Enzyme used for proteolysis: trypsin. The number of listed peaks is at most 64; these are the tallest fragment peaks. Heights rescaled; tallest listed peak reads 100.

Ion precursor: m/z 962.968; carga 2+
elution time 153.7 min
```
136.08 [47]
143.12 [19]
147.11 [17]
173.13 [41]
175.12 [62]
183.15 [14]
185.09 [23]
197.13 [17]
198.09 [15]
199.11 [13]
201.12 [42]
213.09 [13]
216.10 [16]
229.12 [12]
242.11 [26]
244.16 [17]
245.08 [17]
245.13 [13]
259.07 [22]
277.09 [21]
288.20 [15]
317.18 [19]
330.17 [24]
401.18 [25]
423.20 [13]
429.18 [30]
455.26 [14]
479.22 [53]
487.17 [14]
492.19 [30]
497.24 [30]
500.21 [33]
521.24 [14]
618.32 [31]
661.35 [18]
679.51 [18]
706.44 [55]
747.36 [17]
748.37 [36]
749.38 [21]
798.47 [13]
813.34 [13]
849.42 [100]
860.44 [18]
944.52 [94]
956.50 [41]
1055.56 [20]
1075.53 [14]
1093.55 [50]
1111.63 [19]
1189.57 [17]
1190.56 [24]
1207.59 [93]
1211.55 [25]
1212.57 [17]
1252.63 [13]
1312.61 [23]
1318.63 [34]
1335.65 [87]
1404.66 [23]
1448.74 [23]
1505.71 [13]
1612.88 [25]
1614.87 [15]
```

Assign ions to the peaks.
175.12: y1 +R
661.35: y6
849.42: y8 +TS
1093.55: y10 +MI
1207.59: y11 +N
1335.65: y12 +Q
1448.74: y13 +L
201.12: b2 +TV
330.17: b3 +E
1189.57: y11-H2O
1190.56: y11-NH3
1318.63: y12-NH3
173.13: a2

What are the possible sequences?
TVEM(+15.99)LQNMITSGMNIAR
Reliability: 0.99

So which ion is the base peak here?
The ion y8 gives the peak at m/z 849.42; it corresponds to the last 8 residues (TSGMNIAR), charge 1+.

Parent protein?
Pyruvate kinase (A0A3Q0KH21), residues 72 to 88.

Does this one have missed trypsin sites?
The peptide contains none.